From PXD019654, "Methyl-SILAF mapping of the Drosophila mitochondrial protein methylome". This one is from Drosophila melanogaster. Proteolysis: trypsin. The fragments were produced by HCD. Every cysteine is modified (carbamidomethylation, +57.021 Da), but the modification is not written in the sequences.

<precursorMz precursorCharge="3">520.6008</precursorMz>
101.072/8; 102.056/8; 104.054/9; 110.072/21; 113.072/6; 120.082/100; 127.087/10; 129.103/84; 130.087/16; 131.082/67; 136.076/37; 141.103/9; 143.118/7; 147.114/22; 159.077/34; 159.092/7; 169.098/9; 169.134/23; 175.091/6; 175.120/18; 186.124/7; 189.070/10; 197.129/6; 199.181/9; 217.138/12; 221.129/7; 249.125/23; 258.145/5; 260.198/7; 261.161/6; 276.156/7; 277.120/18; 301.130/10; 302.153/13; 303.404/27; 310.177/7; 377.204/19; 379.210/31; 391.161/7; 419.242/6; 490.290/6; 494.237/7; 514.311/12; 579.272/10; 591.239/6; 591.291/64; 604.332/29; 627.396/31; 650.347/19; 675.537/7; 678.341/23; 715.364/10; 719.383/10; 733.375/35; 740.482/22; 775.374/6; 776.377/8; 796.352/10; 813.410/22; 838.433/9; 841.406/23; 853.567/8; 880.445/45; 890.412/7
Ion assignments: y1 (175.120); y3 (379.210); y4 (494.237); y5 (591.291); y6 (719.383); b3 (419.242); b4 (579.272); b5 (678.341); b6 (841.406); a5 (650.347); a6 (813.410); immonium F (120.082); immonium Y (136.076)
Suggested sequence: RYVCVYKPDGFR, very strong
Chemical formula: C71H106N20O18S; Share of listed intensity explained: 32%; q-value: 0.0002; From protein: Mucin 26B (Muc26B, Q9VMG7); Location: 40-51; Stretches of unproven order: R1-V3, G10-F11
Probably mixed in: GMIILNRPK/2 at m/z 521.32, with y1 (147.114); b2 (189.070); b3 (302.153); y4 (514.311); y5 (627.396); y6 (740.482); y7 (853.567)